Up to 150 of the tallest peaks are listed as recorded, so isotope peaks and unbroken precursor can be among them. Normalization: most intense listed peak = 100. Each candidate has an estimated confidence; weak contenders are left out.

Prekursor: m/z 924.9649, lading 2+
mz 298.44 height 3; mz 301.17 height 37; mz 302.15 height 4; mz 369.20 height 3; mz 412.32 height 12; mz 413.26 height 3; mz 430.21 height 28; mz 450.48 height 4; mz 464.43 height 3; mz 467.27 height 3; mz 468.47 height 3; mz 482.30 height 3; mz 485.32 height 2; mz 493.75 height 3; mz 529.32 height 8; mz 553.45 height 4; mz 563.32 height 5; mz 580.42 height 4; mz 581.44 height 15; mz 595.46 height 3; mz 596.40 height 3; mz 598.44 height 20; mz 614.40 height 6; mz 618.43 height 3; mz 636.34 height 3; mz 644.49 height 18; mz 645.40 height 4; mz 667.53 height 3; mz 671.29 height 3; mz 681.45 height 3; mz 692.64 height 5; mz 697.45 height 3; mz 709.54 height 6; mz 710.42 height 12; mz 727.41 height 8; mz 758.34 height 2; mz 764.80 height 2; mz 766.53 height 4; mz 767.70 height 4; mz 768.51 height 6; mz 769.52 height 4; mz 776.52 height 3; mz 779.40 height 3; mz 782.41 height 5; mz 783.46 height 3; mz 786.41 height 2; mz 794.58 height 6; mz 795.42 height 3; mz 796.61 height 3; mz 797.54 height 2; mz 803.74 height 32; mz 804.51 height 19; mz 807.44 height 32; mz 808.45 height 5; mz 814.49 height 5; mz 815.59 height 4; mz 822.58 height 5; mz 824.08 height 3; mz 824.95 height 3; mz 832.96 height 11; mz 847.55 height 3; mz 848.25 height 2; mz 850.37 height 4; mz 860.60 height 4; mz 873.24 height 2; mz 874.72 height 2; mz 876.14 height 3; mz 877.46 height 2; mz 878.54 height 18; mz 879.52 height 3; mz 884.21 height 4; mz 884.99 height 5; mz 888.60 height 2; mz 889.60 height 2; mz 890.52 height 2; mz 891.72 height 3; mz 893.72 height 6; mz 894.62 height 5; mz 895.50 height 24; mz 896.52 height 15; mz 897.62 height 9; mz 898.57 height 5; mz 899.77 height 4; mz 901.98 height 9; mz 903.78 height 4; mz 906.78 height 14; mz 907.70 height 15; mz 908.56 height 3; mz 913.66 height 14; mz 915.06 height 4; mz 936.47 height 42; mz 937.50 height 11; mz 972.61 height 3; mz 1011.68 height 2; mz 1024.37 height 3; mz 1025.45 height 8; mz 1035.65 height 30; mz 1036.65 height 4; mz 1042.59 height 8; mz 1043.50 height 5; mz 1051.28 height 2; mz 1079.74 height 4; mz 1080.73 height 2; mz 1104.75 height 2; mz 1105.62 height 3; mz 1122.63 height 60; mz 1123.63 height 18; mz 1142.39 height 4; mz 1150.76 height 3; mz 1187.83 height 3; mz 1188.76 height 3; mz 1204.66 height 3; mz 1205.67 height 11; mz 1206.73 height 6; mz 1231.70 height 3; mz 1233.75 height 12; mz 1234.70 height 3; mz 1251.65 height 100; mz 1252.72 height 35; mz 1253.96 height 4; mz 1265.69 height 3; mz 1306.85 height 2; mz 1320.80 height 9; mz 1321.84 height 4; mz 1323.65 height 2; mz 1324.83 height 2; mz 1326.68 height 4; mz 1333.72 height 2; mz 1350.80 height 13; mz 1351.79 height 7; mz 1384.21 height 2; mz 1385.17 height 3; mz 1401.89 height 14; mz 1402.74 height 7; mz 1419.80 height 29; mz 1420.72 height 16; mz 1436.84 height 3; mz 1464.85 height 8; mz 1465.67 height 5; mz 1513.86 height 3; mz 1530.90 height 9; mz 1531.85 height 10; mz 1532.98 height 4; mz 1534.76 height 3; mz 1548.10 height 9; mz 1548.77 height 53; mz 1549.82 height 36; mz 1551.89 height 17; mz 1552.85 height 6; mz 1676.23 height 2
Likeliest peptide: ALISNVESVEYDVEPGK (confidence 0.99)
Theoretical neutral mass: 1847.9153 Da | Error: -0.0 ppm | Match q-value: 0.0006 | Protein match: Long-chain acyl-CoA synthetase (SAMN02745229_02182, A0A1M5ZE16) | Location: 246-262 | Protein's organism: Butyrivibrio fibrisolvens | Measured neutral mass: 1847.915 Da
Fragment assignments: 301.17 is y3, 412.32 is y4-H2O, 430.21 is y4, 482.30 is b5-NH3, 529.32 is y5, 580.42 is b6-H2O, 581.44 is b6-NH3, 598.44 is b6, 644.49 is y6, 645.40 is y6 iso1, 709.54 is b7-H2O, 710.42 is b7-NH3, 727.41 is b7, 807.44 is y7, 808.45 is y7 iso1, 814.49 is b8, 832.96 is y15 2+, 895.50 is b9-H2O, 913.66 is b9, 936.47 is y8, 937.50 is y8 iso1, 1035.65 is y9, 1036.65 is y9 iso1, 1042.59 is b10, 1043.50 is b10 iso1, 1105.62 is y10-NH3, 1122.63 is y10, 1123.63 is y10 iso1, 1205.67 is b11, 1206.73 is b11 iso1, 1251.65 is y11, 1252.72 is y11 iso1, 1320.80 is b12, 1321.84 is b12 iso1, 1333.72 is y12-NH3, 1350.80 is y12, 1351.79 is y12 iso1, 1401.89 is b13-H2O, 1419.80 is b13, 1420.72 is b13 iso1, 1464.85 is y13, 1465.67 is y13 iso1, 1530.90 is b14-H2O, 1531.85 is b14-NH3, 1532.98 is b14-NH3 iso1, 1534.76 is y14-NH3, 1548.77 is b14, 1549.82 is b14 iso1, 1551.89 is y14, 1552.85 is y14 iso1

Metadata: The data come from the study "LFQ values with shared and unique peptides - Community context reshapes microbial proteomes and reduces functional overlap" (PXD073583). Recorded for this sample: medium: YCFA medium. The proteins had been digested by trypsin. Fragmentation by CID. Fragment masses are of low resolution, good to about 0.5 m/z.